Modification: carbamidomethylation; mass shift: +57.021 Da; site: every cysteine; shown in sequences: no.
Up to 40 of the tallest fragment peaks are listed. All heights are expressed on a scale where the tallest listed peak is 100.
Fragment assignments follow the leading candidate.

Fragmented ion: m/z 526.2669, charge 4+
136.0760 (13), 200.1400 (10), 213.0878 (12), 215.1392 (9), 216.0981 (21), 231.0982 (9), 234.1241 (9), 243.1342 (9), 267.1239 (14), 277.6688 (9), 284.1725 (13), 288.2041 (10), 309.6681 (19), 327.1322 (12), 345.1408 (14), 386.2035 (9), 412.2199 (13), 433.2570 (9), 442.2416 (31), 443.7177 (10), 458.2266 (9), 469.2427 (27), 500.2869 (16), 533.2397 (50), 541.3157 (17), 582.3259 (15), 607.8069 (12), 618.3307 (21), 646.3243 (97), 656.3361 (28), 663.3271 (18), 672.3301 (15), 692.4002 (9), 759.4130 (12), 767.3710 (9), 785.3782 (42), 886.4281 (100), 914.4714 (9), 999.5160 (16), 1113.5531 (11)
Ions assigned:
| m/z | ion |
|---|---|
| 284.1725 | y2+ +HK |
| 442.2416 | y4+ +SA |
| 541.3157 | y5+ +V |
| 656.3361 | y6+ +D |
| 785.3782 | y7+ +E |
| 886.4281 | y8+ +T |
| 443.7177 | y8++ |
| 999.5160 | y9+ +I |
| 1113.5531 | y10+ +N |
| 607.8069 | y11++ +T |
| 672.3301 | y12++ +E |
| 386.2035 | b3+ +KQE |
| 533.2397 | b4+ +M(ox) |
| 267.1239 | b4++ |
| 646.3243 | b5+ +I |
| 759.4130 | b6+ +L |
| 767.3710 | y7-H2O+ |
| 663.3271 | y12-H2O++ |
| 469.2427 | b4-CH4SO+ |
| 582.3259 | b5-CH4SO+ |
| 618.3307 | a5+ |
| 213.0878 | internal ET-H2O |
| 215.1392 | internal IT |
| 216.0981 | internal TN |
| 231.0982 | internal ET |
| 243.1342 | internal LE |
| 327.1322 | internal ETN-H2O |
| 345.1408 | internal ETN |
| 458.2266 | internal LETN |
Top candidate: KQEM(ox)ILETNITEDVSAHK
Estimated confidence: firm
Alternatives: nothing close
Calculated monoisotopic mass: 2101.0361 Da; Explained intensity: 84%; Measured neutral mass: 2101.038 Da; Order not fixed by the main ion series: K1-E3, S15-A16, H17-K18

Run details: Source organism: Homo sapiens. Proteolytic enzyme: trypsin. The fragments were produced by HCD.